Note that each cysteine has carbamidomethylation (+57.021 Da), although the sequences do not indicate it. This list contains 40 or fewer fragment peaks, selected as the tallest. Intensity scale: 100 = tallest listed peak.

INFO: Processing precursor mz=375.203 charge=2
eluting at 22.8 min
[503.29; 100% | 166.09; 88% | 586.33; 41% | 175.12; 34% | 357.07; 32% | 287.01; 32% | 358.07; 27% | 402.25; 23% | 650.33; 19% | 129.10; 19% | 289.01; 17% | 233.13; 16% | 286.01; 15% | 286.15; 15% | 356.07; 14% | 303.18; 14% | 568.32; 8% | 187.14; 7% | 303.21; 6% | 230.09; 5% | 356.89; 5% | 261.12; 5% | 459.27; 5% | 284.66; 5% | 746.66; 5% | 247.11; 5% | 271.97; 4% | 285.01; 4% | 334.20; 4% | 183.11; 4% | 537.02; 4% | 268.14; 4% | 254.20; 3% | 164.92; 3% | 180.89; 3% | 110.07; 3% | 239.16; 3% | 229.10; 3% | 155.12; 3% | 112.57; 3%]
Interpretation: VM[+15.9949]TVQR (almost certain)
Molecular formula: C30H56N10O10S; Backbone bonds with an ion: 5 of 5; Protein: von Willebrand factor A domain-containing protein 2 (VWA2, Q5GFL6); Protein positions: 621-626; Measured neutral mass: 748.391 Da; Order not shown by the fragments: none
What each peak is:
* 175.12 = y1
* 303.18 = y2
* 402.25 = y3
* 503.29 = y4
* 650.33 = y5
* 247.11 = b2
* 286.15 = y2-NH3
* 586.33 = y5-CH4SO
* 183.11 = b2-CH4SO
* 229.10 = b2-H2O

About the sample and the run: Sampled organism(s): Homo sapiens. Proteolysis was carried out with trypsin. Acquired with HCD fragmentation.